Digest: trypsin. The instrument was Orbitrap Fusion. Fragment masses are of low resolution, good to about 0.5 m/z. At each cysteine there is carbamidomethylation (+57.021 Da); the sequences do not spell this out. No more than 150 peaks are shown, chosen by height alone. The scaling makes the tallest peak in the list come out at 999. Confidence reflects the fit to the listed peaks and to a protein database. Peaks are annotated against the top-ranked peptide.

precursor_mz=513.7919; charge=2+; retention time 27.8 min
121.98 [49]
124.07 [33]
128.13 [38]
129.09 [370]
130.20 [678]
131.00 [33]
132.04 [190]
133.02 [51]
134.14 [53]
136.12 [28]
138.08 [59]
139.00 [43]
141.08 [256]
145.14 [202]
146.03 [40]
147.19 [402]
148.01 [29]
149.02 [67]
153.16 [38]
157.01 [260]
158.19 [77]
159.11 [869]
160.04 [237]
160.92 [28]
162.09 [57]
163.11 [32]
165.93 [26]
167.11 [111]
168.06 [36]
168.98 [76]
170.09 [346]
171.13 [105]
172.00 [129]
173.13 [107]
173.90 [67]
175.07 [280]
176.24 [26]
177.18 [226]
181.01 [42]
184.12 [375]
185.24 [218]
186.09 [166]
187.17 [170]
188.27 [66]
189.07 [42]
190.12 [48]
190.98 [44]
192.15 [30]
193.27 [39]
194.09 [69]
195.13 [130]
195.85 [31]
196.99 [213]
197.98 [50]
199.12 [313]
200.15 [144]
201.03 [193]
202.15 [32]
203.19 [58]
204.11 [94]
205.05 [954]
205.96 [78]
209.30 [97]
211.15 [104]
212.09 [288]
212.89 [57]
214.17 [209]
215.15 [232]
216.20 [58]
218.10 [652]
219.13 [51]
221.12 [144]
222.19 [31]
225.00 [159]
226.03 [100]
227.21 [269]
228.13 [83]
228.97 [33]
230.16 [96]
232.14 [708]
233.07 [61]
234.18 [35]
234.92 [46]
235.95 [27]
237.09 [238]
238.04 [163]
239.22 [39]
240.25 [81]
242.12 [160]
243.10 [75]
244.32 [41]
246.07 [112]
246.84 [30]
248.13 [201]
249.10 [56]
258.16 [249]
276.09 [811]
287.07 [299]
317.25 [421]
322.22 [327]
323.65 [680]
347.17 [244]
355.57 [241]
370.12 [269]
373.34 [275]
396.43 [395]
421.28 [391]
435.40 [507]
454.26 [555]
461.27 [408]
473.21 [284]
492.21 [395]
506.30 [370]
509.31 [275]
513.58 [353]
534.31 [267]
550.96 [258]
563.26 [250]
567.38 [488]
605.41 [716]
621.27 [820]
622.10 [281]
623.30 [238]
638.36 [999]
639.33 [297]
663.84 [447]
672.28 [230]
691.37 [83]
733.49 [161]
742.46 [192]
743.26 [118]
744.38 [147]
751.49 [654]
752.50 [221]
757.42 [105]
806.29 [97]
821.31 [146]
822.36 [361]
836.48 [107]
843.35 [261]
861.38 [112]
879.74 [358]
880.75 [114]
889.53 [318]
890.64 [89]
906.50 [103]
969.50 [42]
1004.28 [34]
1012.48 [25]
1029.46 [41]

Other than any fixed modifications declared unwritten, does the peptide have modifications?
Yes, oxidation on M1.

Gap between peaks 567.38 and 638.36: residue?
Gap of 70.98 observed, consistent with residue mass 71.04 for alanine (A).

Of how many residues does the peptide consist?
It has 10 residues.

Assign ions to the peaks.
| m/z | ion |
|---|---|
| 129.09 | y(1)-H2O |
| 147.19 | y(1) |
| 205.05 | b(2) |
| 218.10 | y(2) |
| 248.13 | a(3) |
| 258.16 | b(3)-H2O |
| 276.09 | b(3) |
| 317.25 | y(3) |
| 454.26 | y(4) |
| 567.38 | y(5) |
| 638.36 | y(6) |
| 639.33 | y(6) 13C |
| 751.49 | y(7) |
| 752.50 | y(7) 13C |
| 822.36 | y(8) |

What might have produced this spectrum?
M(ox)GALALHVAK
ID confidence: 99%

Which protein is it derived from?
Phosphate-specific transport system accessory protein PhoU (phoU, A0R4B7), residues 93 to 102.